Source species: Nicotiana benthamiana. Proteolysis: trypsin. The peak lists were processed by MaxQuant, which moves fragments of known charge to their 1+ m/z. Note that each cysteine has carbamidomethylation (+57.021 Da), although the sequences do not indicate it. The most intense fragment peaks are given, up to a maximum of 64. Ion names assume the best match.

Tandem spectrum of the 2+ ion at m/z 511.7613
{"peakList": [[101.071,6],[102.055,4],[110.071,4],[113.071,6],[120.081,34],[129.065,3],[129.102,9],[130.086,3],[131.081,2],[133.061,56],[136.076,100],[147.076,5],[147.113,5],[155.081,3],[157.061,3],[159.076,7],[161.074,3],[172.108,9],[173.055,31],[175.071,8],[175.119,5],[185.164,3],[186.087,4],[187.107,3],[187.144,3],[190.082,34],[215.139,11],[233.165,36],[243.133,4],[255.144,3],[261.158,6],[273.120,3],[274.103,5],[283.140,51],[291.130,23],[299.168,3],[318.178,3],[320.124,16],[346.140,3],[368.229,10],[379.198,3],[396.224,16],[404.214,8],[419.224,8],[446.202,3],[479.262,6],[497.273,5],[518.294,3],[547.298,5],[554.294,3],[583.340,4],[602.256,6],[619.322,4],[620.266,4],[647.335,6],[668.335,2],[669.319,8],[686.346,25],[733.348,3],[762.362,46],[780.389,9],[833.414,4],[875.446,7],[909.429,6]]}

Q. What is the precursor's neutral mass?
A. M = (m/z − 1.00728) × 2 = 1021.508 Da.

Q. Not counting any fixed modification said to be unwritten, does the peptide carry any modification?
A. No, there is none to report.

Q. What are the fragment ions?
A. 762.362 b7+ | 233.165 a2+ | 120.081 imm. F | 129.102 y1-H2O+ | 419.224 y4+ | 875.446 y8+ | 647.335 y6+ | 261.158 b2+ | 147.113 y1+ | 102.055 imm. E | 518.294 y5+ | 318.178 y3+ | 130.086 y1-NH3+ | 273.120 int(TGN)

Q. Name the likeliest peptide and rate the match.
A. FIDEVTGNK 0.99

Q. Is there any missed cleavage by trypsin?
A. No.

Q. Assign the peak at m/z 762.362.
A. What appears at m/z 762.362 is b7+, namely the first 7 residues (FIDEVTG), charge 1+.

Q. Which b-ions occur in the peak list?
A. b2 and b7.